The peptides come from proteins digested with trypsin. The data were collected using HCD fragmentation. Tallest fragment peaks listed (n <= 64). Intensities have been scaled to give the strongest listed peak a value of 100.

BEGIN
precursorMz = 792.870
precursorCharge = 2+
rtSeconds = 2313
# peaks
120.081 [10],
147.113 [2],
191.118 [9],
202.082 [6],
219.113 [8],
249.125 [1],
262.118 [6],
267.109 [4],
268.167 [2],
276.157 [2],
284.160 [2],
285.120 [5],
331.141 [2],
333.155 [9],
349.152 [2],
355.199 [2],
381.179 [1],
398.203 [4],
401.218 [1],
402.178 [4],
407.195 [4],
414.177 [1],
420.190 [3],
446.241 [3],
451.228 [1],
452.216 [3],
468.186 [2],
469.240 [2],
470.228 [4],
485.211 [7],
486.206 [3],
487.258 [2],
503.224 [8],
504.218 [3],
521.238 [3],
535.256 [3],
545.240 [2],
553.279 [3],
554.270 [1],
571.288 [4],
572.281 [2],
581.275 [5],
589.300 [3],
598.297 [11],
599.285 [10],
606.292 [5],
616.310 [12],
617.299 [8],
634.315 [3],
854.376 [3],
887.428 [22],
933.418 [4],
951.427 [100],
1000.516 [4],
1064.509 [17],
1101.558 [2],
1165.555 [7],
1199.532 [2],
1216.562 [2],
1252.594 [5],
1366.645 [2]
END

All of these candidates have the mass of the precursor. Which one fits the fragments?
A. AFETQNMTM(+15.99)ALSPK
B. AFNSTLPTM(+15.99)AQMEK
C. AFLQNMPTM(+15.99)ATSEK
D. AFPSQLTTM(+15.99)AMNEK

Answer: B, AFNSTLPTM(+15.99)AQMEK.

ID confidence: very high, 99%
Peaks accounted for: 147.113 [y1], 276.157 [y2], 407.195 [y3], 535.256 [y4], 606.292 [y5], 854.376 [y7], 951.427 [y8], 1064.509 [y9], 1165.555 [y10], 1252.594 [y11], 1366.645 [y12], 219.113 [b2], 333.155 [b3], 420.190 [b4], 521.238 [b5], 634.315 [b6], 887.428 [y8-CH4SO], 933.418 [y8-H2O], 1000.516 [y9-CH4SO], 1101.558 [y10-CH4SO], 402.178 [b4-H2O], 503.224 [b5-H2O], 504.218 [b5-NH3], 616.310 [b6-H2O], 617.299 [b6-NH3], 191.118 [a2], 202.082 [internal NS], 262.118 [internal FN], 331.141 [internal AQM], 349.152 [internal FNS], 545.240 [internal PTM(+15.99)AQ], 120.081 [immonium F]